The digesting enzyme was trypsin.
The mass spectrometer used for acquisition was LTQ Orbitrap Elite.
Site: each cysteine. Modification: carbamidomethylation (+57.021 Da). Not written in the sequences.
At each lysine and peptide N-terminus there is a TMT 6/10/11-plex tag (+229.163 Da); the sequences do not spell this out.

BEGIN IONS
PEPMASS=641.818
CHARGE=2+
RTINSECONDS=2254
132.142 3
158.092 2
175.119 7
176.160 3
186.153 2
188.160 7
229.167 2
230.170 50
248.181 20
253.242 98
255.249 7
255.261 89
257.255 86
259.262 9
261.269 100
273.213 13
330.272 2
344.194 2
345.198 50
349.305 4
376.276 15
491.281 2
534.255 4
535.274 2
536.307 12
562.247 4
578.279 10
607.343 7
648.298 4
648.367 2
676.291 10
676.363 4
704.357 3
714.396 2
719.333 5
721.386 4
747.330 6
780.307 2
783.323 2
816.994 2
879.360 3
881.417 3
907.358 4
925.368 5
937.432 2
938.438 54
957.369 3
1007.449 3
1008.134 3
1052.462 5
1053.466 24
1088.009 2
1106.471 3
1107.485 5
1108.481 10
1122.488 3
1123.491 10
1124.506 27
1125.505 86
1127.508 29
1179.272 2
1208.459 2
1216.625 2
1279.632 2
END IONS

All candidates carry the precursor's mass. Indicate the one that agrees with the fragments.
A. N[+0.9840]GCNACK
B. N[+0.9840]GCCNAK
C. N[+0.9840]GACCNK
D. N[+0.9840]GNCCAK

A

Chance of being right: 0.99
Fragment ions: 376.276 [y1 +K] | 536.307 [y2 +C] | 607.343 [y3 +A] | 721.386 [y4 +N] | 881.417 [y5 +C] | 938.438 [y6 +G] | 345.198 [b1 +N[+0.9840]] | 562.247 [b3 +GC] | 676.291 [b4 +N] | 747.330 [b5 +A] | 907.358 [b6 +C] | 704.357 [y4-NH3] | 534.255 [a3] | 648.298 [a4] | 719.333 [a5] | 879.360 [a6] | 230.170 [whole tag]